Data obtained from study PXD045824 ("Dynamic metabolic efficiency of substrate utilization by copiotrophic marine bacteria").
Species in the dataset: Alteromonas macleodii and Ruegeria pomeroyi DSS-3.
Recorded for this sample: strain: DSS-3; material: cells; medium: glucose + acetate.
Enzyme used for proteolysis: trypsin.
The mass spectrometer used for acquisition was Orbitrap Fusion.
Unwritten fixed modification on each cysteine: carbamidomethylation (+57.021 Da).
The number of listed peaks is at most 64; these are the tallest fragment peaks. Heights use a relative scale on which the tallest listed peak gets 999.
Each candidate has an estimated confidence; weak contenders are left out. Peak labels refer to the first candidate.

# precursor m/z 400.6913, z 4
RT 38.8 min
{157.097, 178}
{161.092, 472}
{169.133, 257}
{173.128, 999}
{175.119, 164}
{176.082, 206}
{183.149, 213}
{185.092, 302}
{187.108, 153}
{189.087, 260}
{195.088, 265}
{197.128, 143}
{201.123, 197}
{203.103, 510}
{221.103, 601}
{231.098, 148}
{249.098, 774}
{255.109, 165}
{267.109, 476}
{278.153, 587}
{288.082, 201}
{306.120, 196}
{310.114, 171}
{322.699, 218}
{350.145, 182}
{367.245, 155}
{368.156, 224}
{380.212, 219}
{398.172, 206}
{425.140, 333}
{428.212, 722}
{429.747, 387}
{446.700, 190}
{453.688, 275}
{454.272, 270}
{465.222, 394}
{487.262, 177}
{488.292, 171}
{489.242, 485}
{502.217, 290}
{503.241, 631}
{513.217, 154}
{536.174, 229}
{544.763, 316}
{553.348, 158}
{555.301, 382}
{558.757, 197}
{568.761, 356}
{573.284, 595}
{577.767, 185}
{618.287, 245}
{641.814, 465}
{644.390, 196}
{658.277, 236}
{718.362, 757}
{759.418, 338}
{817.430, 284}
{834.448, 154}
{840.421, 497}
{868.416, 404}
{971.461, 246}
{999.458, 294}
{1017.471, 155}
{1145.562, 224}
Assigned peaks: 428.212 -> y11+++, 573.284 -> y10++, 278.153 -> y2, 161.092 -> a2, 641.814 -> y11++, 429.747 -> y7++, 759.418 -> y6, 425.140 -> internal HGDD, 189.087 -> b2, 368.156 -> internal TEH, 1145.562 -> y10, 380.212 -> y6++, 322.699 -> y5++, 288.082 -> internal GDD, 644.390 -> y5, 350.145 -> internal TEH-H2O, 487.262 -> y8++, 310.114 -> internal HGD, 488.292 -> y4, 367.245 -> internal RPI
Rank 1: STEHGDDVDRPIMK
P(correct): 0.99
Modifications: none; Precursor error: +0.1 ppm; Explained intensity: 31%; Bond coverage: 9 of 13; Protein match: Arginine--tRNA ligase (argS, Q5LQI6); Position in protein: 310-323; Measured neutral mass: 1598.736 Da